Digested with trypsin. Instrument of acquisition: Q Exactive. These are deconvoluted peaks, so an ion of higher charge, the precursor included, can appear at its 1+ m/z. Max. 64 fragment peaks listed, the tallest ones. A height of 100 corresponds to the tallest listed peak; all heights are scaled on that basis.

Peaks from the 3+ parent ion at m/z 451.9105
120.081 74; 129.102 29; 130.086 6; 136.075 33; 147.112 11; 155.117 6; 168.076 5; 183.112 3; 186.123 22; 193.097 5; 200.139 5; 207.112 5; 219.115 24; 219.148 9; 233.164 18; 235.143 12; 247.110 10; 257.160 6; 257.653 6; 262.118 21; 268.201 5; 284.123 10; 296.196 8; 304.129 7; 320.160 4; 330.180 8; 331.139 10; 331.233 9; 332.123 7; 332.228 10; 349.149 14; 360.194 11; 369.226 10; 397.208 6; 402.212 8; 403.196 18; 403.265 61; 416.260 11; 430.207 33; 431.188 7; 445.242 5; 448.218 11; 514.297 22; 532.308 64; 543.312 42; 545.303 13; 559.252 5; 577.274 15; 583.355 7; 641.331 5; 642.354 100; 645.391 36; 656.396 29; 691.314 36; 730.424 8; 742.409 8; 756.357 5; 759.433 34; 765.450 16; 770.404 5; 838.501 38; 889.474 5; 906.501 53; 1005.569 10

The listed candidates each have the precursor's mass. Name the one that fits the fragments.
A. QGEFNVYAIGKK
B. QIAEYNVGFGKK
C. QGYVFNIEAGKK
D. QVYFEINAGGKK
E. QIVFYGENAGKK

Option: C; peptide: QGYVFNIEAGKK.

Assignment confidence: 99%
Assigned peaks: 147.112 -> y1 | 332.228 -> y3 | 403.265 -> y4 | 532.308 -> y5 | 645.391 -> y6 | 759.433 -> y7 | 906.501 -> y8 | 1005.569 -> y9 | 349.149 -> b3 | 448.218 -> b4 | 129.102 -> y1-H2O | 130.086 -> y1-NH3 | 514.297 -> y5-H2O | 257.653 -> y5-H2O++ | 742.409 -> y7-NH3 | 889.474 -> y8-NH3 | 445.242 -> y8-NH3++ | 168.076 -> b2-H2O | 331.139 -> b3-H2O | 332.123 -> b3-NH3 | 430.207 -> b4-H2O | 431.188 -> b4-NH3 | 577.274 -> b5-H2O | 691.314 -> b6-H2O | 186.123 -> internal GK | 257.160 -> internal AGK | 262.118 -> internal FN | 320.160 -> internal GYV | 120.081 -> imm(F) | 136.075 -> imm(Y)